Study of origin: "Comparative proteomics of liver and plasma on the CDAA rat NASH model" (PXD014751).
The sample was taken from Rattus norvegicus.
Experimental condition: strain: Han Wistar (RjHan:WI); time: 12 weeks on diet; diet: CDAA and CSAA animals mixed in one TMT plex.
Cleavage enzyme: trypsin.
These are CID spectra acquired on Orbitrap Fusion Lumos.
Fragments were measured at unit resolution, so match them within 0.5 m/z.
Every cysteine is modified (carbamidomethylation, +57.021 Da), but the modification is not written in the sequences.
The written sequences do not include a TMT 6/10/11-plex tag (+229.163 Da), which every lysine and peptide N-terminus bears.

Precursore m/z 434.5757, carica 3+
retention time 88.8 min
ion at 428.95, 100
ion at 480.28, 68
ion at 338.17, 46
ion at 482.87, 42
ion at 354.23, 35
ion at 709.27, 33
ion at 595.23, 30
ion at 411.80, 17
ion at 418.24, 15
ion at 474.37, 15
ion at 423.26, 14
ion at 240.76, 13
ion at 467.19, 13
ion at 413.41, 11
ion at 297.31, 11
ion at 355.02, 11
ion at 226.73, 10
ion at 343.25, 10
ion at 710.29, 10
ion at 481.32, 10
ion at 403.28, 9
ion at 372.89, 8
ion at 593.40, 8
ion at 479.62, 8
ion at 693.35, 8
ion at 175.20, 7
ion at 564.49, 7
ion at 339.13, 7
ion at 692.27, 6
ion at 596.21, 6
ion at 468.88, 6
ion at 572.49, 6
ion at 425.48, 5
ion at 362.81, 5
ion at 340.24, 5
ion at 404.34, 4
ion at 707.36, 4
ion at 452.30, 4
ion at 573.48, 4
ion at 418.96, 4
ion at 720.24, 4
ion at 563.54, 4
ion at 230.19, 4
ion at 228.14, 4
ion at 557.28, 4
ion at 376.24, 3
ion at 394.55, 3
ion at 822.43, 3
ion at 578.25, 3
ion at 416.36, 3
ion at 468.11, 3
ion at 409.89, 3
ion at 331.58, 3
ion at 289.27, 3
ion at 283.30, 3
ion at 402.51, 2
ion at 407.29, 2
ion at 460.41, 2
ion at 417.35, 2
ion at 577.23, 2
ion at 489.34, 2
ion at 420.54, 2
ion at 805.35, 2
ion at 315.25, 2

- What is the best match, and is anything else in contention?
  LHLNQEYR, probability 99%

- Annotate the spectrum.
  m/z 480.28: b(2) or y(7)^2
m/z 338.17: y(2)
m/z 482.87: b(6)^2
m/z 354.23: b(4)^2
m/z 709.27: y(5)
m/z 595.23: y(4)
m/z 411.80: y(6)^2
m/z 418.24: b(5)^2
m/z 240.76: b(2)^2
m/z 467.19: y(3)
m/z 297.31: b(3)^2
m/z 343.25: b(1)
m/z 710.29: y(5) M+1
m/z 593.40: b(3)
m/z 175.20: y(1)
m/z 596.21: y(4) M+1
m/z 707.36: b(4)
m/z 452.30: a(2)
m/z 822.43: y(6)
m/z 468.11: y(3) M+1
m/z 315.25: a(1)

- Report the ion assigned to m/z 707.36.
  For m/z 707.36, the assignment is b(4): the first 4 residues (LHLN), charge 1+.